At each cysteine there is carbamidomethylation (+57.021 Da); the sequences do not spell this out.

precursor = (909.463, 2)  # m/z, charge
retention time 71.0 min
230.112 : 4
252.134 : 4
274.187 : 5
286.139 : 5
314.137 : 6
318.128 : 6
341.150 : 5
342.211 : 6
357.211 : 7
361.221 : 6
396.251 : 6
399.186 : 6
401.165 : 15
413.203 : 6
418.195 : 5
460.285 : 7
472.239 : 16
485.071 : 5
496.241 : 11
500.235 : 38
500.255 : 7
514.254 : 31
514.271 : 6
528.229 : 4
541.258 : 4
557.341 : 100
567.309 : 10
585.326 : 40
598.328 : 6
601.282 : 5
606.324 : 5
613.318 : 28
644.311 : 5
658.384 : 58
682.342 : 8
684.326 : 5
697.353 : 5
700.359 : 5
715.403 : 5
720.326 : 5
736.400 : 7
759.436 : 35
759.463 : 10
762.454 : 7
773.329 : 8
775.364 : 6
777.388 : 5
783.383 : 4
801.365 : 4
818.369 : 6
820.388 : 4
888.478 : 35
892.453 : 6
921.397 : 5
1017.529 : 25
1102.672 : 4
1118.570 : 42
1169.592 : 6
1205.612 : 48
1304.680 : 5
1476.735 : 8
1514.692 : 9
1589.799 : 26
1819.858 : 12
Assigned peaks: 274.187 = y2, 361.221 = y3, 460.285 = y4, 557.341 = y5, 658.384 = y6, 759.436 = y7, 888.478 = y8, 1017.529 = y9, 1118.570 = y10, 1205.612 = y11, 1304.680 = y12, 1476.735 = y14, 1589.799 = y15, 514.254 = b5, 613.318 = b6, 700.359 = b7, 500.255 = y9-H2O++, 496.241 = b5-H2O, 682.342 = b7-H2O, 783.383 = b8-H2O, 585.326 = a6, 286.139 = internal DIG, 318.128 = internal STE, 401.165 = internal DIGD
Plausible peptides: {"IDIGDVSTEETTPVSVR": 0.99}
Matched intensity: 67%; Cleavages seen: 13 of 16; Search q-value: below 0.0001; Protein: Vigilin 1 (vgl1, O59810); Position in protein: 928-944; Measured neutral mass: 1816.911 Da; Order taken from the database: I1-D2, G4-D5, V16-R17

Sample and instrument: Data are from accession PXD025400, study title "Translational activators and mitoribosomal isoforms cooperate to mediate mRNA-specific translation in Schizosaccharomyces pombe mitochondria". The sample was taken from Schizosaccharomyces pombe 927. Sample details: material: mitochondria; extract: anti-cMyc immunoprecipitate. The proteins were cleaved with trypsin. MS used: timsTOF Pro.